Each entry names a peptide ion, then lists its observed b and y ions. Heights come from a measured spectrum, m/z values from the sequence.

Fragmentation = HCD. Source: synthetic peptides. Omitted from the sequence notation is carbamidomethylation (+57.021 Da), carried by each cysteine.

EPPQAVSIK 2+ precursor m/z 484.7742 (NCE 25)
147.113	8	y1+
227.103	3	b2+
260.197	3	y2+
347.229	28	y3+
371.727	100	y7++
420.253	9	y8++
446.297	11	y4+
517.334	23	y5+
645.393	9	y6+
742.446	60	y7+

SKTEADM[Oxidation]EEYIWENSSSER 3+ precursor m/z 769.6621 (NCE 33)
159.095	55	b3++
175.119	13	y1+
216.134	9	b2+
304.162	3	y2+
317.182	2	b3+
391.194	9	y3+
446.225	4	b4+
454.687	1	b8++
478.226	17	y4+
497.715	5	y8++
517.262	5	b5+
519.208	6	b9++
565.258	25	y5+
600.740	3	b10++
632.289	8	b6+
679.301	78	y6+
750.322	3	b12++
779.324	5	b7+
808.343	73	y7+
908.367	9	b8+
994.422	100	y8+
1037.409	26	b9+
1107.506	16	y9+
1200.473	26	b10+
1270.570	5	y10+
1313.557	13	b11+

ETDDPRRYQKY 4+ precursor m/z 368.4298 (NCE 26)
182.081	3	y1+
337.523	100	y7+++
414.207	5	y9+++
447.890	3	y10+++
505.780	3	y7++

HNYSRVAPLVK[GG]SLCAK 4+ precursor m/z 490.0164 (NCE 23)
147.113	5	y1+
218.150	6	y2+
252.109	3	b2+
289.652	2	y5++
378.181	15	y3+
379.191	2	b6++
410.721	50	y6++
414.709	15	b7++
460.255	15	y7++
460.590	42	b11+++
463.236	9	b8++
489.600	38	b12+++
491.265	22	y4+
519.778	97	b9++
527.295	3	b13+++
569.312	87	b10++
578.297	100	y5+
580.638	4	b14+++
604.318	6	b15+++
607.333	5	y15+++
690.381	8	b11++
820.435	24	y6+
828.411	2	b7+
919.503	3	y7+